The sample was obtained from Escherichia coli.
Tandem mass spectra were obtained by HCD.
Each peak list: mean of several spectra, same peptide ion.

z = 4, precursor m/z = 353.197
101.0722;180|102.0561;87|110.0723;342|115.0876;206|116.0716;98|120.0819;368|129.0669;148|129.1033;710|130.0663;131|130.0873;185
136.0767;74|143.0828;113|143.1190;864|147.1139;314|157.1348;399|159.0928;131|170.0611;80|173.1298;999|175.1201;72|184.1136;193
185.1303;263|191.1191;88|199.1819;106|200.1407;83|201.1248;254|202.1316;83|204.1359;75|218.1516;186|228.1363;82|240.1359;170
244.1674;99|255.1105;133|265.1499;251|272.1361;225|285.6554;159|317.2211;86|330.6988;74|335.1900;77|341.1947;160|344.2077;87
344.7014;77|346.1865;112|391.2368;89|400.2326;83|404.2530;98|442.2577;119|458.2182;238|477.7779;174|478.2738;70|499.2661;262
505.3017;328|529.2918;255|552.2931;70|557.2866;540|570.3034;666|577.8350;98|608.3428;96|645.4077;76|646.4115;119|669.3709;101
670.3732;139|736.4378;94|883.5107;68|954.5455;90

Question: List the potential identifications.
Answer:
1. DRWVLAVAGTHGK	0.99

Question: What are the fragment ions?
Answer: y1 at 147.1139, y2 at 204.1359, y3 at 341.1947, y5 at 499.2661, y6 at 570.3034, y6²⁺ at 285.6554, y7 at 669.3709, y7²⁺ at 335.1900, b2 at 272.1361, b3 at 458.2182, b4 at 557.2866, b5 at 670.3732, y1-H2O at 129.1033, y1-NH3 at 130.0873, y6-H2O at 552.2931, b2-NH3 at 255.1105, a4 at 529.2918, internal-VAG at 228.1363, internal-RWV at 442.2577, immonium H at 110.0723, immonium W at 159.0928